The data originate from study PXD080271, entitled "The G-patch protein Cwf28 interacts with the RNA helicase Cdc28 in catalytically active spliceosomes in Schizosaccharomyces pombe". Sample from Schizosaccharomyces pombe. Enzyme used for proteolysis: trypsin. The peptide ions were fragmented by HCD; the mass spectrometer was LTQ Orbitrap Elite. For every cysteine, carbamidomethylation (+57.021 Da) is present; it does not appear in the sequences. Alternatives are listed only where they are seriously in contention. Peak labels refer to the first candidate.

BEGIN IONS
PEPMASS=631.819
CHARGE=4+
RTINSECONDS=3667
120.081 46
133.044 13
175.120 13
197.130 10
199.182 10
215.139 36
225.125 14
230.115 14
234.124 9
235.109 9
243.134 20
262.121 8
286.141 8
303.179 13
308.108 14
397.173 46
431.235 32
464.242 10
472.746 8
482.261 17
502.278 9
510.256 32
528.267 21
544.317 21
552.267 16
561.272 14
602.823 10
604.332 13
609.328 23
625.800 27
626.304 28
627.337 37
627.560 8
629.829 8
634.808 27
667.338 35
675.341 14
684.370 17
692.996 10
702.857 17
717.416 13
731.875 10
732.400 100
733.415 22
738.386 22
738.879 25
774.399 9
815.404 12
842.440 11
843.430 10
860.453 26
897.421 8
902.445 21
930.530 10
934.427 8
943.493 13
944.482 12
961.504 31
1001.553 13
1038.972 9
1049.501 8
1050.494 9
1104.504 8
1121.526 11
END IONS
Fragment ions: 684.37 = y6; 815.40 = y7 +M; 902.45 = y8 +S; 1049.50 = y9 +F; 602.82 = b11^2+; 667.34 = b12^2+ +E; 702.86 = b13^2+ +A; 738.39 = b14^2+ +A; 552.27 = y10-17^2+; 627.56 = precursor-17^4+; 120.08 = imm F
Proposed sequence: KIIHESPLGDNEAAFSMTAAFFK
Assignment confidence: 0.90
Monoisotopic mass: 2523.2468 Da
Cleavages seen: 7 of 22
Order not shown by the fragments: K1-N11, T18-K23